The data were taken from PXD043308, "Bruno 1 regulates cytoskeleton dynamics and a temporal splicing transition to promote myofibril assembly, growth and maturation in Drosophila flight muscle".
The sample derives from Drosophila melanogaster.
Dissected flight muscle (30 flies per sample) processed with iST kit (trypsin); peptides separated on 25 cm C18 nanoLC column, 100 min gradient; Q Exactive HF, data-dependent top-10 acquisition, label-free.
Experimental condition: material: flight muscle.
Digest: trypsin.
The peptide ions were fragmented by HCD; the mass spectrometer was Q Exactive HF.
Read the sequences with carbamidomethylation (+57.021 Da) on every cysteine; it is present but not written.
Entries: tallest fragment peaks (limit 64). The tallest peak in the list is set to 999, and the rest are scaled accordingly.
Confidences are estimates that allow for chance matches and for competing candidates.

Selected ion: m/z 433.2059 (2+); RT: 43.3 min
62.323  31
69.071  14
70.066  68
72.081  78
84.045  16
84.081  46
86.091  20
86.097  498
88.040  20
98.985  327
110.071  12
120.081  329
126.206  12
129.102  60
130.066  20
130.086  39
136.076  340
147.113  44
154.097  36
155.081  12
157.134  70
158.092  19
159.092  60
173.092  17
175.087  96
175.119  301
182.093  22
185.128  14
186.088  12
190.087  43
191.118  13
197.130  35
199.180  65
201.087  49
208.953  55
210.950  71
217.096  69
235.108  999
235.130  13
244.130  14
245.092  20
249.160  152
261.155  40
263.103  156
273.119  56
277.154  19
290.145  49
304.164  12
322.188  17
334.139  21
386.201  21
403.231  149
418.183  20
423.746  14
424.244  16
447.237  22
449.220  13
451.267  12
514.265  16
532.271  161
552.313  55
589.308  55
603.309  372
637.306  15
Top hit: DFAEIDR (0.99)
Mods: none
Precursor mass error: -0.6 ppm
Share of listed intensity explained: 59%
Cleavages seen: 5 of 6
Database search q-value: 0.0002
Protein's organism: Drosophila melanogaster
What each peak is: 175.119: y1; 290.145: y2; 403.231: y3; 532.271: y4; 603.309: y5; 263.103: b2; 334.139: b3; 158.092: y1-NH3; 273.119: y2-NH3; 386.201: y3-NH3; 514.265: y4-H2O; 245.092: b2-H2O; 88.040: a1; 235.108: a2; 173.092: int. AE-CO; 201.087: int. AE; 84.045: Imm-E-H2O; 86.097: Imm-L/I; 120.081: Imm-F